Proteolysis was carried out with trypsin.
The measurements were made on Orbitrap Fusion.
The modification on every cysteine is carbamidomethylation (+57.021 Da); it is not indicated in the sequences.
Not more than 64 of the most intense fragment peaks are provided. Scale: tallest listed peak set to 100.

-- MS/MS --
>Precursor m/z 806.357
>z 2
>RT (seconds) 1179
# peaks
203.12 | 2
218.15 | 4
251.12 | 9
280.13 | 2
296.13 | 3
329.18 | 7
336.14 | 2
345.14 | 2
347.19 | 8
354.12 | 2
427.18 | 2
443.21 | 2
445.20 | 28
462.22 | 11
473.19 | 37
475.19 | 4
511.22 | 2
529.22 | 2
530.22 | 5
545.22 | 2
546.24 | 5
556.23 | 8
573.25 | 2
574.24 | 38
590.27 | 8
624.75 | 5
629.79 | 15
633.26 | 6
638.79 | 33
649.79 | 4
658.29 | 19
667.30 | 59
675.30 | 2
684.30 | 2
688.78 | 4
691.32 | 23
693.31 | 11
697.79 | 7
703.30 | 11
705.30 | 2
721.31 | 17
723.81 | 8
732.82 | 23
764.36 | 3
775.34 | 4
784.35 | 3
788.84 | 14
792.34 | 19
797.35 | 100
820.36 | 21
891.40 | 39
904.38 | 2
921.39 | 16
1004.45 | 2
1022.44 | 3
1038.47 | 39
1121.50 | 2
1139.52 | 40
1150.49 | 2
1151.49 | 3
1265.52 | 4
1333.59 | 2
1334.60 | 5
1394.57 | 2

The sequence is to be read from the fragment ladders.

The precursor's neutral mass is 1610.699 Da, given m/z 806.357 and charge 2+.

y ions, from the C-terminus, starting at water plus a proton (19.018):
y2 218.15: +199.13 = a gap that may be A + K (this step gives no order)
y3 347.19: +129.04 = E
y4 462.22: +115.03 = D
y5 590.27: +128.05 = Q
y6 691.32: +101.05 = T
y7 820.36: +129.04 = E
y8 891.40: +71.04 = A
y9 1038.47: +147.07 = F
y10 1139.52: +101.05 = T
y12 1333.59: +194.07 = a gap that may be G + H (this step gives no order)
Interval from the last y ion to the full peptide (MH+): 278.12 = a gap that may be F + M (this step gives no order)

Reading from the N-terminal end, the b series starts at a proton (1.007):
b 336.14: +335.13 = residues not identified by this step
b 473.19: +137.05 = H
b 574.24: +101.05 = T
b 721.31: +147.07 = F
b 792.34: +71.03 = A
b 921.39: +129.05 = E
b 1022.44: +101.05 = T
b 1150.49: +128.05 = Q
b 1265.52: +115.03 = D
b 1394.57: +129.05 = E
Final b -> MH+ less water: 199.13 = a gap that may be A + K (this step gives no order)

b 336.14 plus y 1333.59 differs from the neutral mass plus two protons by 57.02 = G

That gives (278.12 Da)GHTFAETQDE(199.13 Da); these steps do not settle the rest.

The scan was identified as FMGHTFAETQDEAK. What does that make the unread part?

FM weighs 278.109, for the gap of 278.12.
AK weighs 199.132, for the gap of 199.13.
The whole peptide comes to 1610.704 Da, against 1610.699 measured.

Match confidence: 0.99
Peak labels:
y2+ +AK	218.15
y3+ +E	347.19
y4+ +D	462.22
y5+ +Q	590.27
y6+ +T	691.32
y7+ +E	820.36
y8+ +A	891.40
y9+ +F	1038.47
y10+ +T	1139.52
y11++ +H	638.79
y12+ +G	1333.59
y12++	667.30
y13++ +M	732.82
b3+ +FMG	336.14
b4+ +H	473.19
b5+ +T	574.24
b6+ +F	721.31
b7+ +A	792.34
b8+ +E	921.39
b9+ +T	1022.44
b10+ +Q	1150.49
b11+ +D	1265.52
b11++	633.26
b12+ +E	1394.57
b12++	697.79
y3-H2O+	329.18
y5-NH3+	573.25
y9-NH3++	511.22
y10-H2O+	1121.50
y11-H2O++	629.79
y12-H2O++	658.29
y13-H2O++	723.81
b5-H2O+	556.23
b6-H2O+	703.30
b11-NH3++	624.75
b12-H2O++	688.78
a2+	251.12
a4+	445.20
a5+	546.24
a6+	693.31
a7+	764.36
prec-H2O++	797.35
internal GHT	296.13
internal MGHT	427.18